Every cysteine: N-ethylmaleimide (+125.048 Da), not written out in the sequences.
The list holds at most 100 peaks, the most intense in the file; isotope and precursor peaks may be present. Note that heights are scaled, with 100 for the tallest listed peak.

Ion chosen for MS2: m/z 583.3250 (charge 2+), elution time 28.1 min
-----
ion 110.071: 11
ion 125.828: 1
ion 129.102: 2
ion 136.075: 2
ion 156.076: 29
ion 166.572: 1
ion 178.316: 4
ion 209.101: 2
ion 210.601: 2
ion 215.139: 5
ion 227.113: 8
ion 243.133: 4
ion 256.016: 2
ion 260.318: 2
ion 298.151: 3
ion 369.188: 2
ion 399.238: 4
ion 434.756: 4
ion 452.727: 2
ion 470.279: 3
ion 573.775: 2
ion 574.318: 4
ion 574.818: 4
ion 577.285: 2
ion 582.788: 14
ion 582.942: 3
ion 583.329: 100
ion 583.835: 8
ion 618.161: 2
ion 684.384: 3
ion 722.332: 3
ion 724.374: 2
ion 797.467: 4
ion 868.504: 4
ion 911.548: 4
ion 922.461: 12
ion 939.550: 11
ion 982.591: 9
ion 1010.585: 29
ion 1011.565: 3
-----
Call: RATNLQLAAAH
How sure: very strong, 99%
Modified residues: none; Precursor error: -0.8 ppm; Share of listed intensity explained: 78%; Termini: one end was not made by the enzyme; Residues whose order the peaks leave open: R1-Q6
Marked peaks: 110.07 [imm. H], 156.08 [y1+], 227.11 [y2+], 298.15 [y3+], 369.19 [y4+], 399.24 [b7++], 434.76 [b8++], 470.28 [b9++], 574.32 [prec-H2O++], 574.82 [prec-H2O++ isotope], 583.33 [prec++], 583.84 [prec++ isotope], 684.38 [b6+], 797.47 [b7+], 868.50 [b8+], 911.55 [a9+], 939.55 [b9+], 982.59 [a10+], 1010.59 [b10+]

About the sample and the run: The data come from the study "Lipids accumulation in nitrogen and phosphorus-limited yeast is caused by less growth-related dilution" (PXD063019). Species in the dataset: Yarrowia lipolytica and Rhodotorula toruloides. Sample conditions: strain: IFO0880; material: cells; method: label-free data-dependent acquisition, Orbitrap Fusion Lumos. Protein cleavage by trypsin. Method used for fragmentation: HCD.